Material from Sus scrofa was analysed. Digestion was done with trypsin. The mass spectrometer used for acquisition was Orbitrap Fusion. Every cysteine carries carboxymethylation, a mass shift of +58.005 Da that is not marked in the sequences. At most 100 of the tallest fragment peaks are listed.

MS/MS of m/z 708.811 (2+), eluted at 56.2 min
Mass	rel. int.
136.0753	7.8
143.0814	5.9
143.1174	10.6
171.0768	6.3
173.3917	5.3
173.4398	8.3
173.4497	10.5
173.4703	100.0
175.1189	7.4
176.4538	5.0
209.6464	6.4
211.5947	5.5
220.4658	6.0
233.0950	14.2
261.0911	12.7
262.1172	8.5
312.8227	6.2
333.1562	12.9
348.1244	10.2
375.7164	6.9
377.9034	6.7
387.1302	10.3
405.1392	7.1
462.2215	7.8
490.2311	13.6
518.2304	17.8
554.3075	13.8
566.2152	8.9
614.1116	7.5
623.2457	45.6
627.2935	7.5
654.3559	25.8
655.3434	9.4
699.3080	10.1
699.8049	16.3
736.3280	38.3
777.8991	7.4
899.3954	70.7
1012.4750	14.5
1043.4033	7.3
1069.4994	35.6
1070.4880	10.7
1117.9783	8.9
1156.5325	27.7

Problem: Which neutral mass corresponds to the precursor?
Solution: Evaluating 2 × (m/z − 1.00728) gives 1415.607 Da.

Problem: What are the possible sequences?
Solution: M(+15.99)P(+15.99)SGLYLGTCER (confidence 0.90)

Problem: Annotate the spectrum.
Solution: y1 at 175.1189, y4 at 566.2152, y5 at 623.2457, y6 at 736.3280, y7 at 899.3954, y8 at 1012.4750, y9 at 1069.4994, y10 at 1156.5325, b2 at 261.0911, b3 at 348.1244, b4 at 405.1392, b5 at 518.2304, b4-H2O at 387.1302, a2 at 233.0950, a5 at 490.2311, precursor-H2O++ at 699.8049, immonium Y at 136.0753

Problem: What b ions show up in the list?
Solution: b2, b3, b4 and b5.

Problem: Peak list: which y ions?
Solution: y1, y4, y5, y6, y7, y8, y9 and y10.

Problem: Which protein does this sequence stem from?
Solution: Basement membrane-specific heparan sulfate proteoglycan core protein (A0A481BCW8), residues 1150 to 1161 (not unique: other genes encoding it, 14).